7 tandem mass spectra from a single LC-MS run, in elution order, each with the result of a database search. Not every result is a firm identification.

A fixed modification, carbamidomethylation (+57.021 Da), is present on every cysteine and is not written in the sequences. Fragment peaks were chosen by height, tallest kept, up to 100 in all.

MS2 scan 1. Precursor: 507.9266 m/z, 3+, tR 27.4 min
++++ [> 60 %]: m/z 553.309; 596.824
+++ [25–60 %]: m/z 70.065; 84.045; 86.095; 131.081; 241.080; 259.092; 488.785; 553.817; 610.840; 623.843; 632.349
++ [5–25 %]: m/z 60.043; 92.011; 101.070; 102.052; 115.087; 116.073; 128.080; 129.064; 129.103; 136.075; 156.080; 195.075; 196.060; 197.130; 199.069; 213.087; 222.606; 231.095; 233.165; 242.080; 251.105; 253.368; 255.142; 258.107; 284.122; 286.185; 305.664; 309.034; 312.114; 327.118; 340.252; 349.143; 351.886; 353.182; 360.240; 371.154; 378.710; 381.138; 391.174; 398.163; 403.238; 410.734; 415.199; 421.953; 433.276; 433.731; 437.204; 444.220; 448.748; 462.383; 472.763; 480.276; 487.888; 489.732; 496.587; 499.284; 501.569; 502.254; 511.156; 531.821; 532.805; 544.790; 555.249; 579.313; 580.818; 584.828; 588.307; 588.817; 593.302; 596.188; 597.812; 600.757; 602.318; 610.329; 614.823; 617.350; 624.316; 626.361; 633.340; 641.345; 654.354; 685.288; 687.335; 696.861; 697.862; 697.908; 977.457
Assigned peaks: 255.142 = y3++; 610.329 = y4; 305.664 = y4++; 410.734 = y6++; 488.785 = y7++; 553.309 = y8++; 596.824 = y9++; 632.349 = y10++; 696.861 = y11++; 259.092 = b2; 593.302 = y4-NH3; 480.276 = y7-NH3++; 544.790 = y8-NH3++; 588.307 = y9-NH3++; 241.080 = b2-H2O; 312.114 = b3-H2O; 685.288 = b6-NH3; 391.174 = b7-H2O++; 231.095 = a2; 502.254 = parent-NH3+++; 444.220 = internal ASER; 60.043 = imm S; 70.065 = imm P; 84.045 = imm E-H2O; 86.095 = imm L/I; 136.075 = imm Y
Rank 1: EEASERPITK[+43.0058]YR, probability 85%
Backbone bonds with an ion: 8 of 11
Order not shown by the fragments: P7-I8, K10-R12

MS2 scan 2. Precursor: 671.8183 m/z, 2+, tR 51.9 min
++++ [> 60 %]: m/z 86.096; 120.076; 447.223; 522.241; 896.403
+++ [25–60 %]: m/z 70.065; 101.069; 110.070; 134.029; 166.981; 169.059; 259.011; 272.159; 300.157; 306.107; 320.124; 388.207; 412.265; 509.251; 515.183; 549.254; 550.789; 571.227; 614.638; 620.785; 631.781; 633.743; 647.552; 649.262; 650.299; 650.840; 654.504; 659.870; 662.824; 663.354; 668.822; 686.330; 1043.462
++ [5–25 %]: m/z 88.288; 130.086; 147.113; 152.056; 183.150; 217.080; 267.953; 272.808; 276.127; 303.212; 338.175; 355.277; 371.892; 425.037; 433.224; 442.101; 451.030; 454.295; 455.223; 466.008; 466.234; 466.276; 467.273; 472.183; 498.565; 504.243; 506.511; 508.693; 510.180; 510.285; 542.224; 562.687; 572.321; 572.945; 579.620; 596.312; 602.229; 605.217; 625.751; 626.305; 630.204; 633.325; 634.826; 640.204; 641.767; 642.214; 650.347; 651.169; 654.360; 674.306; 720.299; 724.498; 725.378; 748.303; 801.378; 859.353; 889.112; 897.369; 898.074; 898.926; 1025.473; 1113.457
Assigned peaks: 147.113 = y1; 303.212 = y2; 466.276 = y3; 896.403 = y7; 1043.462 = y8; 522.241 = y8++; 300.157 = b3; 447.223 = b4; 504.243 = b5; 748.303 = b7; 130.086 = y1-NH3; 1025.473 = y8-H2O; 169.059 = b2-H2O; 859.353 = b8-H2O; 272.159 = a3; 320.124 = internal FGD; 86.096 = imm L/I
Rank 1: [+27.9949]-SALFGDEEYRK, probability 70%; alternatively S[+27.9949]ALFGDEEYRK, probability 20%

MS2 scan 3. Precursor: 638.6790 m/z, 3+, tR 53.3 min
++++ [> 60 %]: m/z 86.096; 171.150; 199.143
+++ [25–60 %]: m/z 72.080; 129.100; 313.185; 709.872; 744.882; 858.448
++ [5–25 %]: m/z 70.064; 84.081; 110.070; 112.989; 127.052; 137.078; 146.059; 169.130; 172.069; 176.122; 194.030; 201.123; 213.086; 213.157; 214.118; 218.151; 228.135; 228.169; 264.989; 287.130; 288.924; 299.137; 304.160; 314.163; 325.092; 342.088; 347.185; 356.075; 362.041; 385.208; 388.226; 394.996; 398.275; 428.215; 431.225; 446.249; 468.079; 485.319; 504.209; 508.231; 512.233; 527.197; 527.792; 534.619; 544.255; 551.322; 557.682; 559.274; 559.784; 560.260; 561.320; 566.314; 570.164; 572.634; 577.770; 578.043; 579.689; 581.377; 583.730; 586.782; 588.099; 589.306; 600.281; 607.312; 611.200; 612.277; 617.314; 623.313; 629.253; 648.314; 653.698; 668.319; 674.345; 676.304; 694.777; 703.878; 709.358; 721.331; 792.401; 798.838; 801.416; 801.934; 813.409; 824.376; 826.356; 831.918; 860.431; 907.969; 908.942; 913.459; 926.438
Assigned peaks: 218.151 = y2; 561.320 = y5; 860.431 = y8; 709.358 = y14++; 744.882 = y15++; 801.416 = y16++; 858.448 = y17++; 907.969 = y18++; 199.143 = b2; 313.185 = b3; 527.792 = b11++; 129.100 = y1-H2O; 201.123 = y2-NH3; 551.322 = b6-NH3; 171.150 = a2; 70.064 = imm P; 72.080 = imm V; 84.081 = imm K-NH3; 86.096 = imm L/I
Rank 1: VVNLAASGDVKPSDITEAK, probability 90%
Backbone bonds with an ion: 8 of 18
Order not shown by the fragments: A6-K11, P12-D14, I15-E17, A18-K19

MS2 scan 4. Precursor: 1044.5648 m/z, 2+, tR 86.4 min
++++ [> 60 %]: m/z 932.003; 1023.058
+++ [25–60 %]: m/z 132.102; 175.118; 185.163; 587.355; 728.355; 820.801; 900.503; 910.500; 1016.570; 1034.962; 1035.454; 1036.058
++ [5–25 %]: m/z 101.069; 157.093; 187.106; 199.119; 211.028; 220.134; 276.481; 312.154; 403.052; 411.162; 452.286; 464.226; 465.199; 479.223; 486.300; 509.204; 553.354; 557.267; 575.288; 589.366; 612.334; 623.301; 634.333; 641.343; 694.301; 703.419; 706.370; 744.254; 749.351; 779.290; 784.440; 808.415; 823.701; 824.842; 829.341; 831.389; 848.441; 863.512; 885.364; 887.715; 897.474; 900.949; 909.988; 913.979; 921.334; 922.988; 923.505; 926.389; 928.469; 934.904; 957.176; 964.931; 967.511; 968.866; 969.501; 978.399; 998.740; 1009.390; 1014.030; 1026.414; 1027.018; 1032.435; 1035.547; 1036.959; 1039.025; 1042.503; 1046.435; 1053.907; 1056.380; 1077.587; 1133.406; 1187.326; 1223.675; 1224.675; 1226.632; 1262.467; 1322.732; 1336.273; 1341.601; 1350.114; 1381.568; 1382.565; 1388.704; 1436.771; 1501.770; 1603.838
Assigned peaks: 175.118 = y1; 486.300 = y4; 587.355 = y5; 863.512 = y7; 1223.675 = y11; 612.334 = y11++; 1322.732 = y12; 1436.771 = y13; 932.003 = y17++; 967.511 = y18++; 1501.770 = b15; 900.949 = b18++; 922.988 = y17-H2O++; 923.505 = y17-NH3++; 634.333 = b7-H2O; 749.351 = b8-NH3; 848.441 = b9-NH3; 1035.547 = parent-H2O++; 1036.058 = parent-NH3++; 1224.675 = y11 isotope
Rank 1: GPAPGTK[+43.0058]NVFGGVLYTPTIR, probability 30%

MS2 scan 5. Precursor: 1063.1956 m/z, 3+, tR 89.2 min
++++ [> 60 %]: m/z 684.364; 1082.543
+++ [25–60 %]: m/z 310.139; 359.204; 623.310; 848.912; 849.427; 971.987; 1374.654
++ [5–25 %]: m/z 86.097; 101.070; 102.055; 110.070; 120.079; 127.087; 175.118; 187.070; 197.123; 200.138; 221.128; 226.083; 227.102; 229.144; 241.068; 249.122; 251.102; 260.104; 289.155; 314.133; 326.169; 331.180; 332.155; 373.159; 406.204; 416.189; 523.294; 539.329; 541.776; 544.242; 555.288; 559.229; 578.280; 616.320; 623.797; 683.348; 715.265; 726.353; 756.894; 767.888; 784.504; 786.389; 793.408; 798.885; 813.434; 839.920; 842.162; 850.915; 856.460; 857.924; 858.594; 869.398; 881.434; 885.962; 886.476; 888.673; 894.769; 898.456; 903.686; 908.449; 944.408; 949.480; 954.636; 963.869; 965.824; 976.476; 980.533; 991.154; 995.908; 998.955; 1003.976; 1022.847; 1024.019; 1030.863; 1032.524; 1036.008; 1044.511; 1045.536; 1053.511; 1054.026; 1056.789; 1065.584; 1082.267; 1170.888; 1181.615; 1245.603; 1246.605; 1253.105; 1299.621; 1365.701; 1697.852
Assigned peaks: nothing assigned
Rank 1: none found

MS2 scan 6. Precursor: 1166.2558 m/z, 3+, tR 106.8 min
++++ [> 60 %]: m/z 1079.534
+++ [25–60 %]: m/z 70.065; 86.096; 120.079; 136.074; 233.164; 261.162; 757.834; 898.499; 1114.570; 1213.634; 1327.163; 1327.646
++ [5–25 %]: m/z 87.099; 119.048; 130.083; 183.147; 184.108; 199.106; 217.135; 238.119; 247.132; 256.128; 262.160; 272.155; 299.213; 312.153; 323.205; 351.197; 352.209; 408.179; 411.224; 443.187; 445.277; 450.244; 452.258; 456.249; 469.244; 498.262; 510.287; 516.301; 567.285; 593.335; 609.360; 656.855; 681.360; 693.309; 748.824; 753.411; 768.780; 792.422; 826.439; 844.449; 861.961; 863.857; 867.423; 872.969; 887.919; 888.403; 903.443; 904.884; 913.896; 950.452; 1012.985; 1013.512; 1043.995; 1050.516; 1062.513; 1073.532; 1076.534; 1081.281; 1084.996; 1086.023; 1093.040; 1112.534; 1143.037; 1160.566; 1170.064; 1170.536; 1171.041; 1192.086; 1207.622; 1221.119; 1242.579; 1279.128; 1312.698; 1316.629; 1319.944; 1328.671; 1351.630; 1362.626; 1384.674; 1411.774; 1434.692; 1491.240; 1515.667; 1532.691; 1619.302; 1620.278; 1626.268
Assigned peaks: 445.277 = y4; 898.499 = y9; 1013.512 = y10; 1114.570 = y11; 1213.634 = y12; 1312.698 = y13; 656.855 = y13++; 1411.774 = y14; 861.961 = y17++; 1327.163 = y25++; 1434.692 = y27++; 1491.240 = y28++; 1079.534 = y31+++; 261.162 = b2; 844.449 = b8; 1532.691 = b14; 498.262 = b5-H2O; 826.439 = b8-H2O; 1351.630 = b13-H2O; 1515.667 = b14-NH3; 233.164 = a2; 1160.566 = parent-NH3+++; 238.119 = internal PGT-H2O; 256.128 = internal PGT; 312.153 = internal PDV; 411.224 = internal PDVV; 510.287 = internal PDVVV; 609.360 = internal PDVVVV; 70.065 = imm P; 86.096 = imm L/I; 120.079 = imm F; 136.074 = imm Y
Rank 1: FIPGTLTNPDYAGYIEPDVVVVTDPIGDAQAVK, carrying a sodium ion in place of a proton (+21.982 Da) at an undetermined site, probability 40%

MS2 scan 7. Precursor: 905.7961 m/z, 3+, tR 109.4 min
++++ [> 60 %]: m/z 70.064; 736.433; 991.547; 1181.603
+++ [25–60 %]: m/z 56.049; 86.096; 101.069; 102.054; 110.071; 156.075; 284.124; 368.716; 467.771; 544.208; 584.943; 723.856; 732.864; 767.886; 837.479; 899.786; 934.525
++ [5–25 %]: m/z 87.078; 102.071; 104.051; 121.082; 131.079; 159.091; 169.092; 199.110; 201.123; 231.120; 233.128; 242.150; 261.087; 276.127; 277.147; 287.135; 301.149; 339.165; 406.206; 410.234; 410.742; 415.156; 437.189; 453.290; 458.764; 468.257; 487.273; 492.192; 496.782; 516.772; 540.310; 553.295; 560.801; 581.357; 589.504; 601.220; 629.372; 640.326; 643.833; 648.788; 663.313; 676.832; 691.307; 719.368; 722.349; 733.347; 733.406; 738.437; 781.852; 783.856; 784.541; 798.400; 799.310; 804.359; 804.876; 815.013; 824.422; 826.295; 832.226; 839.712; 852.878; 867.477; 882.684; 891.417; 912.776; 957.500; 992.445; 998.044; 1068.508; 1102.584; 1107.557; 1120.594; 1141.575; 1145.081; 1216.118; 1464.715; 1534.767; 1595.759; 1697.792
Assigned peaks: 156.075 = y1; 453.290 = y4; 540.310 = y5; 736.433 = y7; 368.716 = y7++; 837.479 = y8; 934.525 = y9; 467.771 = y9++; 991.547 = y10; 1120.594 = y11; 560.801 = y11++; 719.368 = y14++; 1534.767 = y15; 767.886 = y15++; 824.422 = y16++; 1141.575 = y21++; 287.135 = b3; 1068.508 = b9; 1181.603 = b10; 1464.715 = b13; 732.864 = b13++; 1595.759 = b14; 798.400 = b14++; 891.417 = b16++; 410.234 = y8-H2O++; 458.764 = y9-H2O++; 487.273 = y10-H2O++; 1102.584 = y11-H2O; 723.856 = b13-H2O++; 899.786 = parent-H2O+++; 284.124 = internal PDA; 544.208 = internal PDAME; 553.295 = internal PTPVSA; 70.064 = imm P; 86.096 = imm L/I; 102.054 = imm E; 104.051 = imm M; 110.071 = imm H; 159.091 = imm W
Rank 1: SAQFPLHTWLPDAMEGPTPVSALIH, probability 99%
Backbone bonds with an ion: 14 of 24
Order not shown by the fragments: S1-Q3, P5-W9, D12-A13, P19-V20, A22-I24

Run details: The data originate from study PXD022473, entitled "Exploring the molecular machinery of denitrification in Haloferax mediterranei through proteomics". Organism of origin: Haloferax mediterranei ATCC 33500. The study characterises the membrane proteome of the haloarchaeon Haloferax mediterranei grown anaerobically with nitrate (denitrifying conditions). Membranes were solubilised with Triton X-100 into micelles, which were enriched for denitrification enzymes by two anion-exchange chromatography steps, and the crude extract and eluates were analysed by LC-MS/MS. The sample: strain: R-4 (ATCC 33500); material: membrane fraction (detergent micelles); genotype: wild type; treatment: anaerobic with 50 mM nitrate (denitrifying); time: 6 days anaerobic incubation; medium: 20% salt water with 0.5% yeast extract; extract: Triton X-100 solubilised membrane proteins; method: reversed-phase peptide LC, positive ESI QTOF, Auto MS/MS. The digestion used trypsin. Ion dissociation was performed by CID.